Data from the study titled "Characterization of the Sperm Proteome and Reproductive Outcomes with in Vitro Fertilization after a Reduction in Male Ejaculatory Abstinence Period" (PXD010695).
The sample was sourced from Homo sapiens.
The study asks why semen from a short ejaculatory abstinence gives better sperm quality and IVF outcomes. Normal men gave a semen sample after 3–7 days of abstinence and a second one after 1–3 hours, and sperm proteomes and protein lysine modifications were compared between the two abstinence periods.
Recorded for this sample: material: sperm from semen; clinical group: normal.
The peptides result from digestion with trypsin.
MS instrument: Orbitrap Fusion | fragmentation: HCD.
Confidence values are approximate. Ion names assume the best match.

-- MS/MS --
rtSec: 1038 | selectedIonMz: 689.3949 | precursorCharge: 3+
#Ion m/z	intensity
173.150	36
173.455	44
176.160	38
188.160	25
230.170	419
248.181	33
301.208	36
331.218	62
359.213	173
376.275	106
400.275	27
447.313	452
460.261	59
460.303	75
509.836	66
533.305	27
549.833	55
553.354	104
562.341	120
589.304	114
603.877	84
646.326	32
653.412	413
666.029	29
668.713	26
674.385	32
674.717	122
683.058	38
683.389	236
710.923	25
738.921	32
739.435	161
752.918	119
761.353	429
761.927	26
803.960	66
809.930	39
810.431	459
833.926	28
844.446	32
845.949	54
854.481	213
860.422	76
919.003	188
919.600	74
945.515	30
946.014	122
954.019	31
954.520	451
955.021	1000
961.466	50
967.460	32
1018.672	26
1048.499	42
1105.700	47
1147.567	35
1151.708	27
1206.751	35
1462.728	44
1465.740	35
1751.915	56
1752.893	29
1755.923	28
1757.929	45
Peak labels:
y1: 376.275
y2: 447.313
y3: 562.341
y4: 919.600
y4^2+: 460.303
y5: 1018.672
y5^2+: 509.836
y6: 1105.700
y6^2+: 553.354
y7: 1206.751
y7^2+: 603.877
y8^2+: 653.412
y9^2+: 710.923
y10^2+: 739.435
y11^2+: 803.960
y12^2+: 854.481
b1: 359.213
b2: 460.261
b3: 589.304
b4: 646.326
b5: 761.353
b6: 860.422
b7: 961.466
b8: 1048.499
b9: 1147.567
b10^2+: 752.918
b11^2+: 810.431
b12^2+: 845.949
a1: 331.218
precursor-18^3+: 683.389
intact tag: 230.170
Putative IDs:
1. [TMT6plex]-ETEGDVTSVK[TMT6plex]DAK[TMT6plex] | near certain, 99%
Intensity explained: 61%
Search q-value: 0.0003
Precursor neutral mass: 2065.163 Da
Stretches of unproven order: none